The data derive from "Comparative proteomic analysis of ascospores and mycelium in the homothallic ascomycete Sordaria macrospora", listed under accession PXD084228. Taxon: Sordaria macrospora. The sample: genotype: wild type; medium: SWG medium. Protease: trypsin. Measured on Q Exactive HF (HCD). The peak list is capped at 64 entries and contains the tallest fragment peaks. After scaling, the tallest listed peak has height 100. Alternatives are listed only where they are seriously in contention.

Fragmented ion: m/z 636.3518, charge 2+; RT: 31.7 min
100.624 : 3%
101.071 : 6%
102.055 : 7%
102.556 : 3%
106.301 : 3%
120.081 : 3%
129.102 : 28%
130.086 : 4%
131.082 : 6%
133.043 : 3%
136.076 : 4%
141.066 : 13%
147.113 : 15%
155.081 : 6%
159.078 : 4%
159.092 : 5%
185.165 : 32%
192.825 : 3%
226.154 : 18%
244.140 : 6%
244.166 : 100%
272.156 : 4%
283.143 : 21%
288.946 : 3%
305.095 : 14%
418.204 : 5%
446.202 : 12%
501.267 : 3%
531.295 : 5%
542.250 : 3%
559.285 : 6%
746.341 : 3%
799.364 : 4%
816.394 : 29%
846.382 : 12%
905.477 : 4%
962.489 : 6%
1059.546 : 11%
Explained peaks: 147.113: y1, 244.166: y2, 501.267: y5, 905.477: y8, 962.489: y9, 1059.546: y10, 129.102: y1-H2O, 130.086: y1-NH3, 226.154: y2-H2O, 185.165: a2, 155.081: int PG, 283.143: int PGQ, 446.202: int PGQY, 559.285: int PGQYL, 101.071: imm Q, 136.076: imm Y
Interpretation: VIPGQYLAADPK - almost certain
Modifications: none
Monoisotopic mass: 1270.6921 Da
Precursor error: -2.4 ppm
Explained intensity: 66%
Backbone bonds with an ion: 6 of 11
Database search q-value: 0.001
Organism: Sordaria macrospora
Neutral mass: 1270.689 Da
Order not fixed by the main ion series: V1-I2, Q5-L7, A8-D10